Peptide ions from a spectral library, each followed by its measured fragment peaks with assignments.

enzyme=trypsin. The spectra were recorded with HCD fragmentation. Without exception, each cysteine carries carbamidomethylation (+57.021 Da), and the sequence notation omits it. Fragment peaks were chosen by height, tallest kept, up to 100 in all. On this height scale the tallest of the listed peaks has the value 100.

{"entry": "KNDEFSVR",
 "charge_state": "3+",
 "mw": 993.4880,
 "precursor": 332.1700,
 "mz_values": [120.081, 127.204, 129.102, 130.087, 136.061, 136.075, 147.113, 149.059, 158.092, 159.113, 169.133, 175.119, 181.114, 185.165, 187.108, 187.144, 189.592, 195.113, 197.128, 197.866, 197.886, 208.108, 209.093, 223.063, 226.119, 230.078, 237.129, 243.145, 247.108, 254.647, 257.161, 274.188, 277.123, 285.638, 295.137, 296.170, 299.063, 308.480, 314.487, 315.179, 318.988, 323.135, 340.161, 341.147, 343.208, 358.171, 359.120, 361.219, 403.232, 424.181, 434.163, 451.195, 452.178, 458.294, 459.224, 469.202, 470.187, 487.215, 490.277, 508.288, 509.301],
 "intensity_values": [100, 4, 22, 2, 2, 6, 6, 2, 5, 10, 1, 29, 4, 4, 5, 9, 2, 2, 1, 2, 2, 2, 2, 13, 5, 4, 2, 2, 5, 1, 2, 26, 6, 2, 1, 2, 1, 1, 2, 2, 2, 2, 2, 5, 7, 13, 2, 75, 2, 4, 1, 2, 5, 1, 1, 6, 6, 13, 5, 12, 1],
 "ion": ["immonium F", "", "", "", "", "", "", "", "y1-NH3+", "internal-SV-CO", "", "y1+", "y3++", "", "internal-SV", "", "", "", "", "", "", "", "", "", "b2-NH3+", "internal-ND", "", "b2+", "", "y4++", "y2-NH3+", "y2+", "", "", "", "", "", "", "", "", "", "", "b3-H2O+", "b3-NH3+", "y3-H2O+", "b3+", "internal-NDE", "y3+", "", "", "", "", "", "", "", "b4-H2O+", "b4-NH3+", "b4+", "y4-H2O+", "y4+", ""]}
Certainty: almost certain